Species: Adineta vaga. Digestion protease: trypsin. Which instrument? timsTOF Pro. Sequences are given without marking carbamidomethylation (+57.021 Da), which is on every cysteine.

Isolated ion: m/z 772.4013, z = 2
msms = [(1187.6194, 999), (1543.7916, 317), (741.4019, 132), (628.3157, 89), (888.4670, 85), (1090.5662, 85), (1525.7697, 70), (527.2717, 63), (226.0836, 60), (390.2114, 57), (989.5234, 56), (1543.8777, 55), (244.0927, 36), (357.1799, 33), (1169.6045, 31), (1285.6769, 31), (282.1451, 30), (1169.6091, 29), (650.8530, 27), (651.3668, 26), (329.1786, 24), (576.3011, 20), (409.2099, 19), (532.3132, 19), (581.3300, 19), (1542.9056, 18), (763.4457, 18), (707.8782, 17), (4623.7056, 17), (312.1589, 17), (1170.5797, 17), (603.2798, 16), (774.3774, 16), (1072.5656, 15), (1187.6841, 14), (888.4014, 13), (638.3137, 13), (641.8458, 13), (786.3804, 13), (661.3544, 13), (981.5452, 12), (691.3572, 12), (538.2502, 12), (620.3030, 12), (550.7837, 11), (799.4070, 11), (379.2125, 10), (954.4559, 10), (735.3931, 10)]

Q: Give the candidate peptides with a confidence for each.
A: (ac)-SNLPTTFLTHSQR (prob. 0.99)

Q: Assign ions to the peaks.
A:
y3 390.2114
y4 527.2717
y5 628.3157
y6 741.4019
y7 888.4670
y8 989.5234
y9 1090.5662
y10 1187.6194
y11 2+ 650.8530
y12 2+ 707.8782
b2 244.0927
b3 357.1799
y9-H2O 1072.5656
y10-H2O 1169.6045
y10-NH3 1170.5797
y11-H2O 2+ 641.8458
b2-H2O 226.0836
b5-NH3 538.2502
b6-H2O 638.3137
b7-NH3 786.3804
a3 329.1786
precursor 1543.7916
PTTFLT internal 661.3544

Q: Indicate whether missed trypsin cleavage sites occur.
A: No, none.